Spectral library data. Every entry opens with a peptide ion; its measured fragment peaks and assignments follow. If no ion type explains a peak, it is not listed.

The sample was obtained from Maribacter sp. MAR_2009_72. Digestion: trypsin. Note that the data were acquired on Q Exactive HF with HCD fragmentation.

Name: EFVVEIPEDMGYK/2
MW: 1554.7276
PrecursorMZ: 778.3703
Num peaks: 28
120.081 11 immonium F
129.102 7 y1-H2O
136.076 8 immonium Y
147.113 5 y1
171.149 7 internal-VV-CO
199.144 6 internal-VV
229.118 14 internal-VE
249.123 36 a2
259.109 11 b2-H2O
277.118 51 b2
328.186 9 internal-VVE
342.130 9 internal-PED
358.176 21 b3-H2O
367.199 8 y3
376.187 23 b3
457.244 10 b4-H2O
475.257 5 b4
498.238 18 y4
604.297 6 b5
613.264 9 y5
693.251 6 internal-PEDMGY
839.360 100 y7
952.444 25 y8
1063.479 8 y9-H2O
1081.487 25 y9
1162.554 5 y10-H2O
1180.559 25 y10
1279.620 6 y11
Match confidence: very strong, 99%